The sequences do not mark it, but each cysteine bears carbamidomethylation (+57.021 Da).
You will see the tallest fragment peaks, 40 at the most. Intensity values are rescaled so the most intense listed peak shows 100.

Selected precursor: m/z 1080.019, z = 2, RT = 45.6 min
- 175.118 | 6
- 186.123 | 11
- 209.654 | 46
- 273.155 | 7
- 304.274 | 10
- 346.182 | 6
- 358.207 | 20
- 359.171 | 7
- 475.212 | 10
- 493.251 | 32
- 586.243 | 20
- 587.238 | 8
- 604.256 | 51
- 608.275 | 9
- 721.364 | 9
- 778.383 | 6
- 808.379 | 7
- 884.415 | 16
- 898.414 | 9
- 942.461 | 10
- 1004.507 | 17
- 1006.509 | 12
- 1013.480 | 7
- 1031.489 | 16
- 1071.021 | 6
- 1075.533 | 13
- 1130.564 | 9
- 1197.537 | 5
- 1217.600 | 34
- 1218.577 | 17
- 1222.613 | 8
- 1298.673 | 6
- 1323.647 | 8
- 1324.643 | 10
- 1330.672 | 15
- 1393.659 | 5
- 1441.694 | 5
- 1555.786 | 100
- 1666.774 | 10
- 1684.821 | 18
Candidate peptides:
  DSSGKEPQISVFYIDFGNR (0.99)
Mods: none; Theoretical neutral mass: 2158.0331 Da; Share of listed intensity explained: 69%; Cleavages seen: 12 of 18; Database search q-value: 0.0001; From protein: Nuclease and tudor domain-containing protein (TGGT1_238050, S7URW3)
Peaks accounted for: 175.118 is y_1 | 346.182 is y_3 | 493.251 is y_4 | 608.275 is y_5 | 721.364 is y_6 | 884.415 is y_7 | 1031.489 is y_8 | 1130.564 is y_9 | 1217.600 is y_10 | 1330.672 is y_11 | 1555.786 is y_13 | 778.383 is y_13++ | 1684.821 is y_14 | 475.212 is b_5 | 604.256 is b_6 | 942.461 is b_9 | 1666.774 is b_15 | 1013.480 is y_8-H2O | 1441.694 is y_12-NH3 | 586.243 is b_6-H2O | 587.238 is b_6-NH3 | 898.414 is b_16-H2O++ | 1071.021 is prec-H2O++ | 186.123 is int GK | 273.155 is int SGK

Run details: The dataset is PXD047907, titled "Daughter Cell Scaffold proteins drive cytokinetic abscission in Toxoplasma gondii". The sample comes from Toxoplasma gondii GT1. Conditions of this sample: material: tachyzoites. Proteins were digested with trypsin. Acquisition was done on Q Exactive.